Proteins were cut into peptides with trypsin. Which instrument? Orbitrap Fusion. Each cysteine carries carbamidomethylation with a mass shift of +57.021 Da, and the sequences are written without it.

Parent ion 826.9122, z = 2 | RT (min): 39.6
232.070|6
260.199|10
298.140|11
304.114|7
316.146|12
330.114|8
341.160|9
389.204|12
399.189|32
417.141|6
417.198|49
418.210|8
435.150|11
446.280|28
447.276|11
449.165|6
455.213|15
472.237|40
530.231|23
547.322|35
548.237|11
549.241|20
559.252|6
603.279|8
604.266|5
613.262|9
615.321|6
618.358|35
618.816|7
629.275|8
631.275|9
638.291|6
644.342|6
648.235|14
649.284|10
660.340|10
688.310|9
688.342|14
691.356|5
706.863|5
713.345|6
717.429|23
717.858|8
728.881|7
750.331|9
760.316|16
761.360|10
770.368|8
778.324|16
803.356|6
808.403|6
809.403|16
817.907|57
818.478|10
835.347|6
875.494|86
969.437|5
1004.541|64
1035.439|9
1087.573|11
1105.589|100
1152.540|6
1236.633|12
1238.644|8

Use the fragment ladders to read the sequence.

Precursor neutral mass is 1651.810 Da (m/z 826.9122, charge state 2+).

y series (read from the C-terminus; start 19.018, water plus a proton):
y2 260.199: +241.181 = a gap that fits K + L/I (order open)
y3 446.280: +186.081 = W
y4 547.322: +101.042 = T
y5 618.358: +71.036 = A
y6 717.429: +99.071 = V
y7 818.478: +101.049 = T
y8 875.494: +57.016 = G
y9 1004.541: +129.047 = E
y10 1105.589: +101.048 = T
y11 1236.633: +131.044 = M
Mass difference, last y ion to MH+: 416.18 = an unread stretch

Starting from a proton (1.007), the b series reads from the N-terminus:
b? 316.146: +315.139 = a gap that fits E + W (order open)
b? 417.198: +101.052 = T
b? 548.237: +131.039 = M
b? 649.284: +101.047 = T
b? 778.324: +129.040 = E
b? 835.347: +57.023 = G

So far the sequence reads [315.139]TMTEGTVATW[241.181], with masses in place of the unread parts.

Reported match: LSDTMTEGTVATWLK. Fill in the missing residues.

315.139: LSD, 315.143 by calculation
241.181: LK, 241.179 by calculation
The whole peptide comes to 1651.813 Da, against 1651.810 measured.

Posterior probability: 99%
Annotated peaks:
260.199 y(2)
446.280 y(3)
547.322 y(4)
618.358 y(5)
717.429 y(6)
818.478 y(7)
875.494 y(8)
1004.541 y(9)
1105.589 y(10)
1236.633 y(11)
618.816 y(11)++
770.368 y(14)++
316.146 b(3)
417.198 b(4)
548.237 b(5)
649.284 b(6)
778.324 b(7)
835.347 b(8)
1087.573 y(10)-H2O
660.340 y(12)-H2O++
717.858 y(13)-H2O++
761.360 y(14)-H2O++
298.140 b(3)-H2O
399.189 b(4)-H2O
530.231 b(5)-H2O
631.275 b(6)-H2O
760.316 b(7)-H2O
389.204 a(4)
750.331 a(7)
817.907 prec-H2O++
304.114 internal-SDT
435.150 internal-SDTM